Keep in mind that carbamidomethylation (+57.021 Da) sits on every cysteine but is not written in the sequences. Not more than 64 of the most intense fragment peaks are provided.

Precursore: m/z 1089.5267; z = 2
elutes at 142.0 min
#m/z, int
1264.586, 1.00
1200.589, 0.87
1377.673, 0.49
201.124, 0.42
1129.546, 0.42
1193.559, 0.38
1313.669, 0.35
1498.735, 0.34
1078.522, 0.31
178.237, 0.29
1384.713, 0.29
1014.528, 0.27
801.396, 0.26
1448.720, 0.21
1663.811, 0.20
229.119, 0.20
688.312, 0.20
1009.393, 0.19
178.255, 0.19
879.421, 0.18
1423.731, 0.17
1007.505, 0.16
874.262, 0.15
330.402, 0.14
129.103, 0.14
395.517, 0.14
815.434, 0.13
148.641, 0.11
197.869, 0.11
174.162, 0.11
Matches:
1. ISQWTNAIADAQSEVEM(ox)LR [90%]
Formula: C92H148N26O33S; Monoisotopic mass: 2177.0423 Da; Precursor error: -1.6 ppm; Matched intensity: 71%; Cleavages seen: 8 of 18; Neutral mass: 2177.039 Da
Identified fragments:
1264.586  y11
1200.589  y11-CH4SO
1377.673  y12
201.124  b2
1129.546  y10-CH4SO
1193.559  y10
1313.669  y12-CH4SO
1078.522  y9
1384.713  y13-CH4SO
1014.528  y9-CH4SO
801.396  b7
1448.720  y13
1663.811  y15
229.119  EV internal
879.421  y7
815.434  y7-CH4SO

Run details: The sample was obtained from Caenorhabditis elegans. Recorded for this sample: material: whole body; genotype: wild type; treatment: Escherichia coli OP50 (control); time: 12 h post L4 (young adult); medium: peptone-free medium plates. Digestion: trypsin. Fragment spectra were generated by HCD and measured on Orbitrap Fusion Lumos.